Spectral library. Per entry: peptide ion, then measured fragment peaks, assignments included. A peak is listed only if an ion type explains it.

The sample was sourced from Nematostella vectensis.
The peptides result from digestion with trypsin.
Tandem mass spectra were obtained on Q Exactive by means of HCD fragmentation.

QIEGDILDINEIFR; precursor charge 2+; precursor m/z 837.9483
120.081 44 F immonium
175.120 23 y(1)
187.072 7 internal EG
201.123 11 internal DI-CO
214.156 100 a(2)
215.140 12 internal IE-CO
224.139 20 b(2)-H2O
225.124 28 b(2)-NH3
227.175 6 internal IL
228.135 11 internal IN
229.119 8 internal DI
233.166 13 internal IF-CO
242.151 36 b(2)
243.134 6 internal IE
261.161 26 internal IF
284.089 26 internal EGD-H2O
286.142 3 internal GDI
302.099 47 internal EGD
322.188 20 y(2)
353.183 15 b(3)-H2O
354.167 20 b(3)-NH3
371.193 10 b(3)
410.207 3 b(4)-H2O
411.191 3 b(4)-NH3
415.184 8 internal IEGD
435.273 13 y(3)
525.232 27 b(5)-H2O
526.218 49 b(5)-NH3
543.239 10 b(5)
564.314 9 y(4)
628.333 3 a(6)
638.318 7 b(6)-H2O
639.301 13 b(6)-NH3
656.329 6 b(6)
678.360 35 y(5)
791.443 46 y(6)
828.936 79 prec-H2O^2+
866.427 7 b(8)-H2O
906.470 76 y(7)
1019.555 100 y(8)
1132.641 40 y(9)
1247.668 13 y(10)
1304.690 45 y(11)
1415.723 11 y(12)-H2O
1433.735 80 y(12)
Confidence in the match: 0.99

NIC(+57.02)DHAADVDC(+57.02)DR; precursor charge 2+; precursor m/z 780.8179
110.072 78 H immonium
133.044 39 C(cam) immonium
175.119 65 y(1)
200.140 100 a(2)
228.135 52 b(2)
450.175 48 y(3)
503.198 8 b(4)
529.726 33 y(9)^2+
565.205 10 y(4)
612.262 9 a(5)
640.261 22 b(5)
664.270 51 y(5)
667.249 57 y(11)^2+
683.296 18 a(6)
711.288 29 b(6)
723.795 13 y(12)^2+
772.300 49 prec-NH3^2+
850.335 62 y(7)
921.374 75 y(8)
1058.437 38 y(9)
1111.460 16 b(10)
1173.461 37 y(10)
1333.493 61 y(11)
Confidence in the match: 0.99

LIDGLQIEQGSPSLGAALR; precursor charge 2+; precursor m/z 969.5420
143.119 4 internal GL-CO
171.114 4 internal GL
175.120 26 y(1)
199.181 24 a(2)
227.176 12 b(2)
242.151 22 internal LQ
258.146 8 internal SLG
286.141 44 internal IDG
288.204 10 y(2)
299.174 19 internal GLQ
342.204 9 b(3)
359.241 11 y(3)
371.194 7 internal QIE
371.232 7 a(4)
399.226 52 b(4)
412.257 4 internal GLQI
414.200 17 internal DGLQ
430.277 4 y(4)
487.300 26 y(5)
512.308 16 b(5)
600.384 8 y(6)
612.374 7 a(6)
623.344 8 b(6)-NH3
640.369 41 b(6)
704.884 4 y(14)-H2O^2+
753.457 13 b(7)
784.472 70 y(8)
871.503 22 y(9)
882.500 4 b(8)
928.524 73 y(10)
1056.589 50 y(11)
1168.600 8 y(12)-NH3
1185.628 100 y(12)
1298.714 65 y(13)
1409.750 12 y(14)-NH3
1426.771 37 y(14)
1711.907 4 y(17)
1712.909 8 y(17) 13C
Confidence in the match: 0.99

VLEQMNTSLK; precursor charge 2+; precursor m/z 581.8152
84.045 13 E-H2O immonium
84.082 30 K-NH3 immonium
86.097 100 L/I immonium
87.056 4 N immonium
101.072 11 Q immonium
102.056 12 E immonium
104.054 16 M immonium
129.103 34 y(1)-H2O
130.087 8 y(1)-NH3
147.113 12 y(1)
185.166 73 a(2)
213.161 35 b(2)
260.198 7 y(2)
342.205 5 b(3)
347.230 7 y(3)
402.211 5 y(7)-H2O^2+
448.278 5 y(4)
562.325 9 y(5)
573.295 2 prec-NH3^2+
693.364 17 y(6)
804.401 8 y(7)-NH3
821.419 20 y(7)
932.458 13 y(8)-H2O
933.440 7 y(8)-NH3
950.465 45 y(8)
1063.547 9 y(9)
Confidence in the match: 0.99

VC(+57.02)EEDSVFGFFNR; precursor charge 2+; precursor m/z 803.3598
120.081 27 F immonium
133.044 13 C(cam) immonium
169.098 10 internal SV-H2O
175.120 15 y(1)
187.108 2 internal SV
232.112 27 a(2)
259.093 3 internal EE
260.106 59 b(2)
262.087 10 internal C(+57.02)E-CO
272.136 3 y(2)-NH3
289.163 13 y(2)
290.081 27 internal C(+57.02)E
356.110 5 internal EED-H2O
374.123 3 internal EED
389.150 19 b(3)
401.115 2 internal C(+57.02)EE-H2O
419.125 20 internal C(+57.02)EE
436.232 29 y(3)
518.193 8 b(4)
534.153 17 internal C(+57.02)EED
583.302 14 y(4)
623.291 3 y(5)-NH3
633.219 8 b(5)
640.322 63 y(5)
702.240 10 b(6)-H2O
720.253 5 b(6)
744.820 4 y(12)-H2O^2+
787.391 100 y(6)
886.459 25 y(7)
973.492 45 y(8)
1088.520 43 y(9)
1199.556 6 y(10)-H2O
1200.538 3 y(10)-NH3
1217.562 42 y(10)
1328.594 10 y(11)-H2O
1346.609 78 y(11)
Confidence in the match: 0.99